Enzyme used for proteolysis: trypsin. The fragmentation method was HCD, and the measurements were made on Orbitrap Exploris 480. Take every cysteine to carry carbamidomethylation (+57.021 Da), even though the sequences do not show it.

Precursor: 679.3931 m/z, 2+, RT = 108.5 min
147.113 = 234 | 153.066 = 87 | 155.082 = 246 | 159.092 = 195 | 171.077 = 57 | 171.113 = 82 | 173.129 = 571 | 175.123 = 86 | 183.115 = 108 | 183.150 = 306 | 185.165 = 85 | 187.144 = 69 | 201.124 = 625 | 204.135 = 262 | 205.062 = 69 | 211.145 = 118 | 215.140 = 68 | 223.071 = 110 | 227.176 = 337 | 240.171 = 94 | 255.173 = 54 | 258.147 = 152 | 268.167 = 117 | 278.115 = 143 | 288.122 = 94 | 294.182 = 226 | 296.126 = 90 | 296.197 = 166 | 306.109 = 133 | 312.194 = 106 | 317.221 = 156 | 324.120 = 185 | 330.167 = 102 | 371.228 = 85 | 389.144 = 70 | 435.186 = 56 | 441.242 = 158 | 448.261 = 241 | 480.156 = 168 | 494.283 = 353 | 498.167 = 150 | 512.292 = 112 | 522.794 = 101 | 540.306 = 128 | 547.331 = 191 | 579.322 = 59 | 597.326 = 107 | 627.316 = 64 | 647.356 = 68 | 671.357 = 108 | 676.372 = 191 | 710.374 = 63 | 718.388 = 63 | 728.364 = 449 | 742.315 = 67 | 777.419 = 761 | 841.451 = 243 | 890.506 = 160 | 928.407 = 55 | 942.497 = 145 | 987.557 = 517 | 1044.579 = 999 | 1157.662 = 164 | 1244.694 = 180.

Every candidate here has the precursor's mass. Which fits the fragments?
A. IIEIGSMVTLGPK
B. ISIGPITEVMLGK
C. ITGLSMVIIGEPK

Option B: ISIGPITEVMLGK.

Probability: 99%
Fragment assignments: 147.11 -> y1; 155.08 -> internal GP; 171.11 -> internal IG; 173.13 -> a2; 183.12 -> b2-H2O; 183.15 -> internal PI-CO; 187.14 -> internal IT-CO; 201.12 -> b2; 204.14 -> y2; 211.15 -> internal PI; 215.14 -> internal IT; 258.15 -> internal SIG; 268.17 -> internal IGP; 294.18 -> internal PIT-H2O; 296.20 -> b3-H2O; 312.19 -> internal PIT; 317.22 -> y3; 330.17 -> internal TEV; 371.23 -> b4; 448.26 -> y4; 494.28 -> y9²⁺; 522.79 -> y10²⁺; 540.31 -> internal PITEV; 547.33 -> y5; 676.37 -> y6; 777.42 -> y7; 890.51 -> y8; 987.56 -> y9; 1044.58 -> y10; 1157.66 -> y11; 1244.69 -> y12